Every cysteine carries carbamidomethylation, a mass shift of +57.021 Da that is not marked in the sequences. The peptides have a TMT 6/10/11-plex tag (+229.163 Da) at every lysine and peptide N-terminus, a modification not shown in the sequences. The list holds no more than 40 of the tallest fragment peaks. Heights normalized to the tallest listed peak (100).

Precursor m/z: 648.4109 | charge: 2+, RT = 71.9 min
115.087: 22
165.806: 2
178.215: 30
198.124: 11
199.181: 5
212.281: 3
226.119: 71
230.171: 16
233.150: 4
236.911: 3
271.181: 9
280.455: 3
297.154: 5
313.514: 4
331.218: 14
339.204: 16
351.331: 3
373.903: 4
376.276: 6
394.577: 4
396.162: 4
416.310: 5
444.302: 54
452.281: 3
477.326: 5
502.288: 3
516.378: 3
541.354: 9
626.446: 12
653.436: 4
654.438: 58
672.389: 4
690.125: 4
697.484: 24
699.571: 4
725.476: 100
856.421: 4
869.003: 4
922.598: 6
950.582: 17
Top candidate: TLPLAPQLIT (99%)
Mods: only the fixed ones; Chemical formula: C58[13C]4H107N12[15N]O16; Explained intensity: 75%; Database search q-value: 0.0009; Termini: one end was not made by the enzyme; Residues the ladder does not order: P6-Q7, I9-T10
Fragment annotation: internal-PQ-CO at 198.124 | internal-PQ at 226.119 | tag ion at 230.171 | y2 at 233.150 | internal-APQ at 297.154 | b1 at 331.218 | internal-PQL at 339.204 | a2 at 416.310 | b2 at 444.302 | b3 at 541.354 | a4 at 626.446 | b4 at 654.438 | a5 at 697.484 | b5 at 725.476 | a7 at 922.598 | b7 at 950.582

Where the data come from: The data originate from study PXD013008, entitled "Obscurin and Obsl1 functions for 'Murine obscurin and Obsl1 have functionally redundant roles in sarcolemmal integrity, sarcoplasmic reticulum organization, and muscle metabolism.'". Sample organism: Mus musculus. Conditions of this sample: run type: fraction series; material: soleus muscle. Digested with trypsin. Fragment spectra were generated by HCD and measured on LTQ Orbitrap Elite.